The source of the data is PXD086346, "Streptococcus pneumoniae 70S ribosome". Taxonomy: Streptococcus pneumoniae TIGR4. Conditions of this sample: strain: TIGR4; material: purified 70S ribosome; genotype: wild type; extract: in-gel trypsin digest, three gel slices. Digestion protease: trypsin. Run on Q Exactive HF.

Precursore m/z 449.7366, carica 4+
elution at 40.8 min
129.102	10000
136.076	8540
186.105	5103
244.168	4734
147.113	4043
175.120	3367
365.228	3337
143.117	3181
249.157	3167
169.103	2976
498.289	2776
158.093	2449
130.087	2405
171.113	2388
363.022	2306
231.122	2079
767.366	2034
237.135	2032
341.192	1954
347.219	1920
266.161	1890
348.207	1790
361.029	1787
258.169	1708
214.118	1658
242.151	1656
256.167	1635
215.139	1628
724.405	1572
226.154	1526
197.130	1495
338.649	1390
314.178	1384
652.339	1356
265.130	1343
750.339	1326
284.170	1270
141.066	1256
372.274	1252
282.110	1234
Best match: KHVPVYIQEDM(ox)VGHK, 90%
PTMs: oxidation on M11; Matched intensity: 40%; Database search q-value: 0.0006; Species: Streptococcus pneumoniae
Peak labels:
129.102	10000 = y1-H2O
136.076	8540 = imm. Y
186.105	5103 = ?
244.168	4734 = ?
147.113	4043 = y1
175.120	3367 = ?
365.228	3337 = b3
143.117	3181 = ?
249.157	3167 = ?
169.103	2976 = ?
498.289	2776 = ?
158.093	2449 = ?
130.087	2405 = y1-NH3
171.113	2388 = ?
363.022	2306 = ?
231.122	2079 = ?
767.366	2034 = y7-CH4SO
237.135	2032 = ?
341.192	1954 = y3
347.219	1920 = b3-H2O
266.161	1890 = b2
348.207	1790 = b3-NH3
361.029	1787 = ?
258.169	1708 = ?
214.118	1658 = ?
242.151	1656 = ?
256.167	1635 = ?
215.139	1628 = ?
724.405	1572 = b6
226.154	1526 = ?
197.130	1495 = ?
338.649	1390 = ?
314.178	1384 = ?
652.339	1356 = ?
265.130	1343 = ?
750.339	1326 = ?
284.170	1270 = y2
141.066	1256 = ?
372.274	1252 = ?
282.110	1234 = ?